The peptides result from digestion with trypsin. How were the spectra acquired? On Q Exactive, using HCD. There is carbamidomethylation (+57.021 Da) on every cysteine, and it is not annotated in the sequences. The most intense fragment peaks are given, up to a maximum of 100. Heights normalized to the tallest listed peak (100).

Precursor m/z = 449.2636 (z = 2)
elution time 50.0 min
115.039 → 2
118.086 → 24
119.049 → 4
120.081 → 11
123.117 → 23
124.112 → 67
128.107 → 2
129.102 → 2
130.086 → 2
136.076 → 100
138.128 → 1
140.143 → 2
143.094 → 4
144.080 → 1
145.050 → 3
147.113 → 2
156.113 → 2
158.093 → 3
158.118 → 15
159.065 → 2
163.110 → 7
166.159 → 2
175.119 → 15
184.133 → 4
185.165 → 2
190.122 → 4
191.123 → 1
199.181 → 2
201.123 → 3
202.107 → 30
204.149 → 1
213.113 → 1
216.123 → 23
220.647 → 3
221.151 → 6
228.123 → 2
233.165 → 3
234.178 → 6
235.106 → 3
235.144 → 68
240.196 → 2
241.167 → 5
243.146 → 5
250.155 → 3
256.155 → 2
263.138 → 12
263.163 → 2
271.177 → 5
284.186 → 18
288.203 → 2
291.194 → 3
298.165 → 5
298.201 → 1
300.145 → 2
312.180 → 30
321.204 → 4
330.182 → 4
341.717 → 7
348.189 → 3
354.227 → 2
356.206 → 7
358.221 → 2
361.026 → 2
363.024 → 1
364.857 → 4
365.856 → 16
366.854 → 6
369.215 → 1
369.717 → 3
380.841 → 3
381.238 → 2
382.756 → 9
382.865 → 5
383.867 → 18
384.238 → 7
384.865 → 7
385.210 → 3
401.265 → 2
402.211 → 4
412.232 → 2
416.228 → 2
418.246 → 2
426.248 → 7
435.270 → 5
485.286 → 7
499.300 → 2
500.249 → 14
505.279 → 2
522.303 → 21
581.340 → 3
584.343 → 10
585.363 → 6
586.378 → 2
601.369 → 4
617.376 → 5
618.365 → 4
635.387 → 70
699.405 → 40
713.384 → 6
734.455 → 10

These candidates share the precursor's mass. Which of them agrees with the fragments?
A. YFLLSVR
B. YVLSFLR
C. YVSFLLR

Best fit: B

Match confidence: 99%
Ion assignments: Imm-F 120.08, Imm-Y 136.08, y1-NH3 158.09, y1 175.12, a2 235.14, b2 263.14, y2-NH3 271.18, y2 288.20, int. LSF-H2O 330.18, int. LSF 348.19, y3-NH3 418.25, y3 435.27, y4-NH3 505.28, y4 522.30, y5-H2O 617.38, y5-NH3 618.37, y5 635.39, y6 734.46